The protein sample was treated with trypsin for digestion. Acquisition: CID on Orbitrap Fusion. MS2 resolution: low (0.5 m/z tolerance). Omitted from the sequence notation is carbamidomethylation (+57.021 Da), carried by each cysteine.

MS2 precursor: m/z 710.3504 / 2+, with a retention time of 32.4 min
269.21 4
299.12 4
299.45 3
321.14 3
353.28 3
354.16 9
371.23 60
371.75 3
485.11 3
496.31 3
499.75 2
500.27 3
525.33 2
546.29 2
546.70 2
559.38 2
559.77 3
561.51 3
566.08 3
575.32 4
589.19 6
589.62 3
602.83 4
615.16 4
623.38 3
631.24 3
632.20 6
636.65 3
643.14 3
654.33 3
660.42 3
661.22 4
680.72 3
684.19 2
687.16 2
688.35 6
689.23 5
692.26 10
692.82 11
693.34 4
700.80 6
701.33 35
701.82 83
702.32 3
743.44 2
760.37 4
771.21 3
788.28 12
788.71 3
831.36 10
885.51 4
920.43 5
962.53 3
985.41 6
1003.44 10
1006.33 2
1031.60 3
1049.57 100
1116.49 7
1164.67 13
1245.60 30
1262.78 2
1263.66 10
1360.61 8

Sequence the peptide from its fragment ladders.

Charge 2+ and m/z 710.3504 put the neutral mass of the precursor at 1418.686 Da.

Stepping through the y ions from the C-terminus, beginning from water plus a proton (19.018):
y ion 575.32: +556.30 = a stretch of undetermined residues
y ion 831.36: +256.04 = maybe K/Q + K/Q
y ion 962.53: +131.17 = M
y ion 1049.57: +87.04 = S
y ion 1164.67: +115.10 = D
y ion 1263.66: +98.99 = V
From the last y ion to the intact peptide (MH+): 156.03 = R

In the b series, reading runs from the N-terminus and begins at a proton (1.007):
b ion 371.23: +370.22 = a stretch of undetermined residues
b ion 589.19: +217.96 = a gap that could be A + F, or A + M(+15.99), or M + S
b ion 660.42: +71.23 = A
b ion 788.28: +127.86 = K/Q
b ion 1003.44: +215.16 = a gap that could be K/Q + S, or N + T
b ion 1116.49: +113.05 = L/I
b ion 1245.60: +129.11 = E
From the last b ion to the whole peptide (MH+, less water): 156.08 = R

Between the cleavages of b 788.28 and y 575.32, by the precursor mass: 57.10 = G
Between the cleavages of b 1003.44 and y 575.32, by the precursor mass: 158.06 = a gap that could be A + S, or G + T

The steps fix RVDSMA(K/Q)G<158.06>LER, where a mass stands for residues that they leave open. Each L may be isoleucine.

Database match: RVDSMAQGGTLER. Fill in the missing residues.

158.06 Da is GT, whose residues add up to 158.069.
Whole peptide: calculated 1418.694 Da, measured 1418.686.

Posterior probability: 0.99
Fragment annotation: 353.28 [b3-H2O], 354.16 [b3-NH3], 371.23 [b3], 500.27 [y4-H2O], 525.33 [y10(2+)], 575.32 [y5], 589.19 [b5], 660.42 [b6], 701.33 [prec-H2O(2+)], 743.44 [y7-NH3], 788.28 [b7], 831.36 [y8], 885.51 [b9-NH3], 962.53 [y9], 985.41 [b10-H2O], 1003.44 [b10], 1031.60 [y10-H2O], 1049.57 [y10], 1116.49 [b11], 1164.67 [y11], 1245.60 [b12], 1263.66 [y12]